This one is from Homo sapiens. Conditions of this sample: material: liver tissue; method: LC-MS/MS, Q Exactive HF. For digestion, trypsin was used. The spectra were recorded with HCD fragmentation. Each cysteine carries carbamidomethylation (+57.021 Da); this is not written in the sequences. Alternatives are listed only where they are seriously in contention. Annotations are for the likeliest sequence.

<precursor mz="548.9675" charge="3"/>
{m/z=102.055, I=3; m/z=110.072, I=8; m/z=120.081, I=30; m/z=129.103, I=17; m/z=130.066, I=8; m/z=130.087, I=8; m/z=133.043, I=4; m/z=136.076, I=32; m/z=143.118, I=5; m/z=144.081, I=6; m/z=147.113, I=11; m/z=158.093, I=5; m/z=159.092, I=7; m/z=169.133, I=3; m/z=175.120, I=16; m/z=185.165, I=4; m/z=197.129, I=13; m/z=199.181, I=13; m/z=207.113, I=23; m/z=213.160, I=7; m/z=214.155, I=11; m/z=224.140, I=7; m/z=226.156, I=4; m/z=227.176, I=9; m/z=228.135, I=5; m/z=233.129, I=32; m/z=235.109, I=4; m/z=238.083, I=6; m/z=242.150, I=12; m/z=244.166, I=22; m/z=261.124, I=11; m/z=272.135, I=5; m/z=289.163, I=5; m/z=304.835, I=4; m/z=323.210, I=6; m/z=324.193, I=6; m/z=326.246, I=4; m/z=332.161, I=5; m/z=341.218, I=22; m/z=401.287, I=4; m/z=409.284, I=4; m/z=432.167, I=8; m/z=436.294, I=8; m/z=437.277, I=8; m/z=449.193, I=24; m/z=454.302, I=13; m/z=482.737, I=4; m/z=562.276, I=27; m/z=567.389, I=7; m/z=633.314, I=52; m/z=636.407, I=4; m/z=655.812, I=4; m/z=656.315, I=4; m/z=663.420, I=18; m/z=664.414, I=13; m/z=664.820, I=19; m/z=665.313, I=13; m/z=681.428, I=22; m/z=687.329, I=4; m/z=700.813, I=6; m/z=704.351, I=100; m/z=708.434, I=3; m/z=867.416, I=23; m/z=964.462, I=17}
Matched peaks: 175.120 y1 +R, 289.163 y2 +N, 449.193 y3 +C, 562.276 y4 +L, 633.314 y5 +A, 704.351 y6 +A, 867.416 y7 +Y, 964.462 y8 +P, 482.737 y8^2+, 242.150 b2 +QL, 341.218 b3 +V, 454.302 b4 +L, 567.389 b5 +L, 681.428 b6 +N, 158.093 y1-17, 272.135 y2-17, 432.167 y3-17, 687.329 y6-17, 224.140 b2-18, 323.210 b3-18, 324.193 b3-17, 436.294 b4-18, 437.277 b4-17, 663.420 b6-18, 214.155 a2, 185.165 int. LV-28, 199.181 int. LL-28, 207.113 int. YA-28, 213.160 int. LV, 227.176 int. LL, 228.135 int. LN, 233.129 int. PY-28, 235.109 int. YA, 261.124 int. PY, 326.246 int. LVL, 332.161 int. PYA, 133.043 imm. C(cam), 136.076 imm. Y
Likeliest peptide: QLVLLNPYAALCNR (confident)
Modifications: only the fixed ones | Chemical formula: C73H121N21O20S | Mass error: -0.7 ppm | Source protein: Tetratricopeptide repeat protein 36 (TTC36, A6NLP5) | Stretches of unproven order: Q1-L2